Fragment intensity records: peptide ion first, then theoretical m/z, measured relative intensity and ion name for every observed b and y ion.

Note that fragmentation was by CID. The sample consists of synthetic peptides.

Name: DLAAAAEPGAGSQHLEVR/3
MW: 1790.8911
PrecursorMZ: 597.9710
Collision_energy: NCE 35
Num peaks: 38
175.119 1 y1
202.119 1 y3++
229.118 13 b2
274.187 1 y2
300.155 16 b3
327.190 1 y5++
371.193 14 b4
391.219 1 y6++
403.230 1 y3
434.735 1 y7++
442.230 16 b5
463.246 1 y8++
513.267 10 b6
516.314 1 y4
527.275 2 y10++
575.802 35 y11++
638.799 1 b14++
640.323 17 y12++
642.309 11 b7
653.373 1 y5
675.842 87 y13++
695.341 2 b15++
711.360 100 y14++
739.362 1 b8
746.879 75 y15++
781.432 1 y6
782.397 80 y16++
796.384 1 b9
809.397 1 b17++
867.421 1 b10
868.464 1 y7
924.442 1 b11
925.485 1 y8
1011.474 1 b12
1053.544 1 y10
1139.533 1 b13
1150.596 1 y11
1276.592 1 b14

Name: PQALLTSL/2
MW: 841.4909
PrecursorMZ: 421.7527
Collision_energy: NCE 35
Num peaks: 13
132.102 8 y1
219.134 50 y2
226.119 2 b2
297.156 3 b3
320.182 66 y3
410.240 18 b4
433.266 14 y4
523.324 100 b5
546.350 2 y5
617.387 2 y6
624.372 70 b6
711.404 31 b7
745.445 1 y7

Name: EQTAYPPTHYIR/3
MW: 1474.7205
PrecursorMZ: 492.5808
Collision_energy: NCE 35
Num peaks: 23
175.119 1 y1
226.137 1 y3++
258.108 1 b2
288.203 1 y2
294.666 1 y4++
345.190 1 y5++
359.156 1 b3
430.193 1 b4
442.243 100 y7++
451.266 1 y3
513.238 1 b9++
523.775 56 y8++
559.293 8 y9++
588.325 1 y4
593.257 1 b5
594.770 1 b10++
609.817 23 y10++
673.846 1 y11++
689.373 1 y5
786.426 1 y6
787.362 1 b7
883.478 1 y7
1046.542 1 y8

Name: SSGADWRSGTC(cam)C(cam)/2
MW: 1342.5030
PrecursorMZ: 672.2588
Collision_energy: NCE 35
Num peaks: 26
232.093 7 b3
303.130 11 b4
339.079 33 y2
418.157 61 b5
440.127 14 y3
452.699 4 b9++
463.684 2 y7++
497.148 10 y4
503.223 2 b10++
521.197 6 y8++
556.716 15 y9++
583.238 28 b11++
584.180 71 y5
585.227 91 y10++
604.236 19 b6
628.743 29 y11++
740.281 67 y6
760.337 74 b7
847.369 19 b8
904.391 22 b9
926.361 100 y7
1005.438 48 b10
1041.388 56 y8
1112.425 7 y9
1165.469 57 b11
1169.446 11 y10

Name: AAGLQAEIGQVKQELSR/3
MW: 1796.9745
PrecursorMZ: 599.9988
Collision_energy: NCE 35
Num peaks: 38
175.119 1 y1
188.121 1 y3++
200.103 5 b3
262.151 1 y2
313.187 11 b4
316.672 1 y5++
375.235 1 y3
380.719 4 y6++
430.253 2 y7++
441.246 8 b5
494.283 6 y8++
504.278 1 y4
512.283 5 b6
522.793 12 y9++
579.336 12 y10++
583.830 1 b12++
632.336 3 y5
641.325 2 b7
643.857 29 y11++
647.859 1 b13++
679.375 53 y12++
712.381 1 b14++
743.405 69 y13++
754.409 3 b8
760.431 1 y6
768.923 1 b15++
799.947 9 y14++
811.431 2 b9
812.439 1 b16++
828.457 100 y15++
859.500 1 y7
939.489 1 b10
987.558 1 y8
1038.558 1 b11
1044.580 1 y9
1157.664 1 y10
1166.653 1 b12
1357.743 1 y12

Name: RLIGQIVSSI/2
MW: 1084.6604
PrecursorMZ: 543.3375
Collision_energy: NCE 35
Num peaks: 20
219.134 23 y2
270.192 12 b2
284.682 1 b5++
306.166 39 y3
341.224 1 b6++
383.277 11 b3
390.758 11 b7++
405.234 20 y4
434.274 8 b8++
440.298 1 b4
477.790 19 b9++
518.318 13 y5
568.357 16 b5
646.377 1 y6
681.441 35 b6
703.398 6 y7
780.509 100 b7
816.483 3 y8
867.541 36 b8
954.573 12 b9

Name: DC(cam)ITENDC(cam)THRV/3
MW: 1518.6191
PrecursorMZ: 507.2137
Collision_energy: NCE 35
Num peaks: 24
206.127 1 y3++
256.651 1 y4++
274.187 1 y2
276.065 17 b2
336.666 1 y5++
389.149 4 b3
394.179 1 y6++
411.246 1 y3
451.201 5 y7++
490.197 3 b4
512.294 1 y4
566.246 100 y9++
619.239 1 b5
622.788 76 y10++
623.727 55 b10++
672.325 1 y5
701.777 2 b11++
733.282 1 b6
787.352 1 y6
848.309 1 b7
901.394 1 y7
1008.340 1 b8
1030.437 1 y8
1131.485 1 y9

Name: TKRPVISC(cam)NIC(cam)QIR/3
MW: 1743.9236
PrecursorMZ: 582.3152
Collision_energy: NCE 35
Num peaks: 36
175.119 8 y1
230.150 7 b2
242.156 4 b4++
288.203 12 y2
288.650 12 y4++
291.690 1 b5++
345.192 5 y5++
348.232 9 b6++
386.251 6 b3
391.748 11 b7++
402.213 8 y6++
416.262 14 y3
471.763 23 b8++
482.229 22 y7++
483.304 10 b4
525.745 11 y8++
528.785 42 b9++
576.292 100 y4
585.327 1 b10++
665.342 12 b11++
680.347 13 y11++
689.376 21 y5
695.456 18 b6
729.371 10 b12++
758.398 56 y12++
782.488 7 b7
785.913 15 b13++
803.419 23 y6
822.445 3 y13++
942.519 1 b8
963.450 7 y7
1050.482 8 y8
1056.562 4 b9
1163.566 1 y9
1169.646 2 b10
1457.735 1 b12